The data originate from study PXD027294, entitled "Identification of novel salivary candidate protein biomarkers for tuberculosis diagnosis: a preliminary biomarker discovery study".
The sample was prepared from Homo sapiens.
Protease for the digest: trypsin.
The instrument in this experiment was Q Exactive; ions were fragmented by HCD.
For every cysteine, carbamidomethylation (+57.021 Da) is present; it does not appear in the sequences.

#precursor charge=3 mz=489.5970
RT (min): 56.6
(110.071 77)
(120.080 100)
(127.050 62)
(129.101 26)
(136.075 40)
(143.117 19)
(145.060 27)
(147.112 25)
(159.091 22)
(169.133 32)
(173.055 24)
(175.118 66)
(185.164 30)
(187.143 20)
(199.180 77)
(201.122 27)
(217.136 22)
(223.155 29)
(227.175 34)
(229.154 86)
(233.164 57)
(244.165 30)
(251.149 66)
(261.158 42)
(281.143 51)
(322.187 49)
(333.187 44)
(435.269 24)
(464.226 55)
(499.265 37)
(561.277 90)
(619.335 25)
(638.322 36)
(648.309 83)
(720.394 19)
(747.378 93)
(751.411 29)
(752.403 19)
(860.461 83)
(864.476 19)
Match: GDLAIHLVSPMGTR
Probability correct: 0.99
Other possibilities: -
Modifications: none; Molecular formula: C63H107N19O19S; Calculated mass: 1465.7711 Da; Error: -1.3 ppm; Matched intensity: 51%; Cleavages seen: 9 of 13; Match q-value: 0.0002; Species: Homo sapiens; Measured neutral mass: 1465.769 Da; Stretches of unproven order: G1-D2, L3-I5, G12-T13
Matched peaks:
- Imm-H, 110.071
- a2, 145.060
- b2, 173.055
- y1, 175.118
- internal-IH-CO, 223.155
- internal-IH, 251.149
- y5^2, 281.143
- internal-AIH, 322.187
- y3, 333.187
- internal-LAIH, 435.269
- y4, 464.226
- y9^2, 499.265
- y5, 561.277
- y6, 648.309
- b7, 720.394
- y7, 747.378
- y8, 860.461